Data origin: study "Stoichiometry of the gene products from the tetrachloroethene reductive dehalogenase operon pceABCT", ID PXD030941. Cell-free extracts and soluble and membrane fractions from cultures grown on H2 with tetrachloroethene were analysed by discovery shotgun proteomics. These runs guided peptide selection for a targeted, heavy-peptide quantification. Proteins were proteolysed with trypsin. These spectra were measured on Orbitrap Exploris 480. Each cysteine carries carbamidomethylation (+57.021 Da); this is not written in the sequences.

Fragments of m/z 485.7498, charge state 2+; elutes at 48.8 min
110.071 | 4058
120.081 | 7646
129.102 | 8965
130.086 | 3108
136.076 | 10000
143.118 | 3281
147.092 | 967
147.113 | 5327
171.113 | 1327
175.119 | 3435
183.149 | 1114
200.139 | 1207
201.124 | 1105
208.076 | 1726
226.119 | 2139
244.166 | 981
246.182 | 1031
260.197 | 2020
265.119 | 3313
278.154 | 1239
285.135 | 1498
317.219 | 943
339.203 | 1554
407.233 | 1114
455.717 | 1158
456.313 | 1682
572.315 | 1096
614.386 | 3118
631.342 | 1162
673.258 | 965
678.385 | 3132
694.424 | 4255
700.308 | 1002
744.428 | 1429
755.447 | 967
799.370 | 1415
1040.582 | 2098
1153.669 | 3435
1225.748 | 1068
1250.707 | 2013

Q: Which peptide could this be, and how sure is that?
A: YESAIM(ox)IK
Confidence: 0.99

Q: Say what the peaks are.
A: 147.113 (y_1+); 260.197 (y_2+); 407.233 (y_3+); 678.385 (y_6+); 129.102 (y_1-H2O+); 130.086 (y_1-NH3+); 614.386 (y_6-CH4SO+); 265.119 (a_2+); 136.076 (Imm-Y)